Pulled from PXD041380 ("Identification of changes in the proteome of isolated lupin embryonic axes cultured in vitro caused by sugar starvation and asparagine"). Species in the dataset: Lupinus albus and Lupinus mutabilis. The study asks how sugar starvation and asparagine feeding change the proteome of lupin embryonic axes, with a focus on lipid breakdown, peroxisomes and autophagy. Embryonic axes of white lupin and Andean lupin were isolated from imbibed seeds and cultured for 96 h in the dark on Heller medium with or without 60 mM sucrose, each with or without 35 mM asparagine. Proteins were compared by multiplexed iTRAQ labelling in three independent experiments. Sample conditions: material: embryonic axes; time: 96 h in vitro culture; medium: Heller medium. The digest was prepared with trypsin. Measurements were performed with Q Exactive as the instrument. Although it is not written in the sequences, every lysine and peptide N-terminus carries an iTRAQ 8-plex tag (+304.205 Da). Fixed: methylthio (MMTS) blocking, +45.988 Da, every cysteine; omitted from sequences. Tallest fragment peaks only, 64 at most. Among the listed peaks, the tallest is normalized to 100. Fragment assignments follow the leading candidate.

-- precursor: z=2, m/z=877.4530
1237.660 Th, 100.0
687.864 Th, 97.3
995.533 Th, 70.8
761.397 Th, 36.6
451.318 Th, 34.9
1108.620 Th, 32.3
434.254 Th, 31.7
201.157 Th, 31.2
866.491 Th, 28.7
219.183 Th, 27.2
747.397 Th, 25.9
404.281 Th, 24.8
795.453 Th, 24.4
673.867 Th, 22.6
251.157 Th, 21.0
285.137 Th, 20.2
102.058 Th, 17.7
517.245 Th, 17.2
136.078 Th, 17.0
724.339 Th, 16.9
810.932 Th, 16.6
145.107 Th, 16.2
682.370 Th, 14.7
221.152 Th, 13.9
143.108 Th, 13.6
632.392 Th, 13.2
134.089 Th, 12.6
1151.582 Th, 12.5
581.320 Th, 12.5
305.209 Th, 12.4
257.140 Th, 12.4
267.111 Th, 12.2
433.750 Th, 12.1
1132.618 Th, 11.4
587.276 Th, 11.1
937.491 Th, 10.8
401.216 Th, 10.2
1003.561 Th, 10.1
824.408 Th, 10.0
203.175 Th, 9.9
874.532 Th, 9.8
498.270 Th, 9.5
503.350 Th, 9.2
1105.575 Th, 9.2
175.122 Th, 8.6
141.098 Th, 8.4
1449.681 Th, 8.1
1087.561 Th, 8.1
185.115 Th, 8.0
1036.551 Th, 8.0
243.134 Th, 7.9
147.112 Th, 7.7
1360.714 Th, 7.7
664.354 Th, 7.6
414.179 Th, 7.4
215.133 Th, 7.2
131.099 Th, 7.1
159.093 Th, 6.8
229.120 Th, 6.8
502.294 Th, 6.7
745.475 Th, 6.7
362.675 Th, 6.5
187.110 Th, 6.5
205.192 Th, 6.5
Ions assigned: int. EI = 243.134; int. HF-CO = 257.140; int. HF = 285.137; intact tag = 305.209; int. EHF = 414.179; b1 = 434.254; b2 = 581.320; b3-H2O = 664.354; b3 = 682.370; b9^2 = 687.864; b10^2 = 761.397; b4 = 795.453; b11^2 = 810.932; b5 = 866.491; b6 = 995.533; b7 = 1108.620; b8 = 1237.660
Match: EFTLAEIEHFVD (99%)
Modified residues: only the fixed ones; Elemental formula: C74[13C]7H120N17[15N]O25; Theoretical neutral mass: 1752.8877 Da; Backbone bonds with an ion: 11 of 11; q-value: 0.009